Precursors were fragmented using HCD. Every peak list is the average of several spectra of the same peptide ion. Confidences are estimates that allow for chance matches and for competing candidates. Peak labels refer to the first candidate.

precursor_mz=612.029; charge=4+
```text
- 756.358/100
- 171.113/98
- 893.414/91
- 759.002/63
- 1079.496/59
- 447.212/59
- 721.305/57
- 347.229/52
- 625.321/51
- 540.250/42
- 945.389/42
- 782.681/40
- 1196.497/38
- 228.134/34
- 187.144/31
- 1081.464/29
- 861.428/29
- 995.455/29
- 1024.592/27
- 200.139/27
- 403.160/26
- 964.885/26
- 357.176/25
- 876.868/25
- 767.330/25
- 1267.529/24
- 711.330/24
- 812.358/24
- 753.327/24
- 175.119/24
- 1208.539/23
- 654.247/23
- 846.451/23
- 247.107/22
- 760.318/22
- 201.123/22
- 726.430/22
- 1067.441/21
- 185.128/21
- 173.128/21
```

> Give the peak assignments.
ion	m/z
y(3)	347.229
y(5)	625.321
y(6)	756.358
y(7)	893.414
y(7)++	447.212
y(8)	1079.496
y(8)++	540.250
y(9)	1208.539
y(13)++	876.868
y(14)++	945.389
y(17)++	1081.464
y(17)+++	721.305
y(18)+++	759.002
y(19)+++	782.681
b(2)	171.113
internal-TV-CO	173.128
internal-AL	185.128
internal-TV	201.123

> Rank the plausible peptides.
VALGNTHEDNWEWHMYDTVK
Confidence: secure, 99%
Also possible: none